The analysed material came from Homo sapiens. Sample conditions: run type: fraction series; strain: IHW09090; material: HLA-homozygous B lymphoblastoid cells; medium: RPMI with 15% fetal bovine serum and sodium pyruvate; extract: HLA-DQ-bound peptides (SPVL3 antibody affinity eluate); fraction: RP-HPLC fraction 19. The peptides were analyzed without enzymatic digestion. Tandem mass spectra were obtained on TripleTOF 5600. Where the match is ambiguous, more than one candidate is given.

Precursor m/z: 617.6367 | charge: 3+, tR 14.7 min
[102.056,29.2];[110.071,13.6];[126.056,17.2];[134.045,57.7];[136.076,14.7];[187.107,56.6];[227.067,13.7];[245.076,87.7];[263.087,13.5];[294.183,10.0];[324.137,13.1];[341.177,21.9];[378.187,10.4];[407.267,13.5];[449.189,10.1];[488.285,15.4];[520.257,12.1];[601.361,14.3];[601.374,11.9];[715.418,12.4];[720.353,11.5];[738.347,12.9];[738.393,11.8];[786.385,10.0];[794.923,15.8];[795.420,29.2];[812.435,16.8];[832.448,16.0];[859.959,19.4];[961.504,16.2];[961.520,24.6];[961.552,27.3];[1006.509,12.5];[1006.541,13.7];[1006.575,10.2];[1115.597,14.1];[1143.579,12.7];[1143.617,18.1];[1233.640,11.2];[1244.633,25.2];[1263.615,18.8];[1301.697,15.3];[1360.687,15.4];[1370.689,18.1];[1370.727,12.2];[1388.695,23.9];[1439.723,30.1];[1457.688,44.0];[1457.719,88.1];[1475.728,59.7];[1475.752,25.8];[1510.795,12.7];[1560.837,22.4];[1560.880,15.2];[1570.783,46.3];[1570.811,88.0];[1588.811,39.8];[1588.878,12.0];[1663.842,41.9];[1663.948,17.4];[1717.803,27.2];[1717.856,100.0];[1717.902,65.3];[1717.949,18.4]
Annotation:
102.056 imm. E
110.071 imm. H
134.045 y1
136.076 imm. Y
245.076 y2-H2O
263.087 y2
294.183 internal PPV
407.267 internal PPVI
488.285 b5
601.374 b6
786.385 b16-NH3++
794.923 b16++
795.420 b16++ M+1
1006.541 b10
1115.597 a11
1143.579 b11
1244.633 b12
1370.689 b14-H2O
1388.695 b14
1457.719 b15-H2O
1475.728 b15
1570.811 b16-H2O
1588.811 b16
1717.856 b17
What it could be: {"PPPPVIYNGAHTGSSLED": "99%"}
Mods: none
Molecular formula: C82H123N21O28
Calculated monoisotopic mass: 1849.8846 Da
Mass error: +2.0 ppm
Matched intensity: 49%
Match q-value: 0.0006
Species: Homo sapiens
Measured neutral mass: 1849.888 Da